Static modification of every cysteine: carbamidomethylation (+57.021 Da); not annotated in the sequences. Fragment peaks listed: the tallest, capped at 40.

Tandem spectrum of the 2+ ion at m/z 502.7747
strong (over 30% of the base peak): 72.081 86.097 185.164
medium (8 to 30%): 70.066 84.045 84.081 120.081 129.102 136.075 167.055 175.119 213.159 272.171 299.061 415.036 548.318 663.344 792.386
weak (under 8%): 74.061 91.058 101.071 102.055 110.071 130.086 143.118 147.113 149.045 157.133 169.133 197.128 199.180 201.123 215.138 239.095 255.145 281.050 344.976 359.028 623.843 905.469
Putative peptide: VLEDYLPR
Probability correct: 0.99
Competing matches: nothing close
Formula: C46H73N11O14; Monoisotopic mass: 1003.5338 Da; Precursor mass error: +1.0 ppm; Matched intensity: 64%; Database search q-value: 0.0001; Neutral mass: 1003.535 Da; Order not fixed by the main ion series: Y5-L6
Ions assigned: imm(P) at 70.07 | imm(V) at 72.08 | imm(E-H2O) at 84.05 | imm(L/I) at 86.10 | imm(E) at 102.06 | imm(Y) at 136.08 | y1 at 175.12 | a2 at 185.16 | b2 at 213.16 | y2-NH3 at 255.15 | y2 at 272.17 | y4 at 548.32 | y5 at 663.34 | y6 at 792.39 | y7 at 905.47

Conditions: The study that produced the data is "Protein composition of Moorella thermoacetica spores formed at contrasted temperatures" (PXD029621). In terms of species, the sample is from Moorella thermoacetica ATCC 39073. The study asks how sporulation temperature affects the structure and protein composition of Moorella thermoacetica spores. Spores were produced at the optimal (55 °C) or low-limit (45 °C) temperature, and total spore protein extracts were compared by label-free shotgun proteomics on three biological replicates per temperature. Experimental condition: strain: ATCC 39073; material: spores; treatment: sporulation at 55 °C; medium: meat liver agar; extract: total spore protein extract. Digestion of the proteins employed trypsin. Run on Exactive Plus, fragmented with HCD.